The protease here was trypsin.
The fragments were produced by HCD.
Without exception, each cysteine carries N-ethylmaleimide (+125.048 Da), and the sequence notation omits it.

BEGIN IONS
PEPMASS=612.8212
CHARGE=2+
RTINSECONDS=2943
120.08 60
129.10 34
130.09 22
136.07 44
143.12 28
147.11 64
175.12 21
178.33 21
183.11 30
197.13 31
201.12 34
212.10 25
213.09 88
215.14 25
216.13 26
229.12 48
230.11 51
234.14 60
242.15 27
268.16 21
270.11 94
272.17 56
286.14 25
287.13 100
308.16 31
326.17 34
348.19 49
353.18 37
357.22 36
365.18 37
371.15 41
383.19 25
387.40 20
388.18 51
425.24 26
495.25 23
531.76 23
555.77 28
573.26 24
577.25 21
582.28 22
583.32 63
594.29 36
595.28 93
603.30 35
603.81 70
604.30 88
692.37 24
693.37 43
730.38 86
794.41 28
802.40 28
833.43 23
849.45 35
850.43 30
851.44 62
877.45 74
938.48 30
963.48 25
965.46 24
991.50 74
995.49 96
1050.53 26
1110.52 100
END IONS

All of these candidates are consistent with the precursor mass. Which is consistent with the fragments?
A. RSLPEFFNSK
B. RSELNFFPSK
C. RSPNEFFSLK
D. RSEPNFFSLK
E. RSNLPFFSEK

Answer A: RSLPEFFNSK. The number of matched b and y ions is 9 for A, 3 for B, 2 for C, 2 for D and 1 for E.

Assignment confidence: almost certain
Matched peaks: {"120.08": "F immonium", "129.10": "y1-18", "130.09": "y1-17", "147.11": "y1", "216.13": "y2-18", "234.14": "y2", "348.19": "y3", "357.22": "b3", "495.25": "y4", "583.32": "b5", "603.81": "precursor-18^2", "604.30": "precursor-17^2", "730.38": "b6", "849.45": "a7", "877.45": "b7", "963.48": "y8-18", "991.50": "b8"}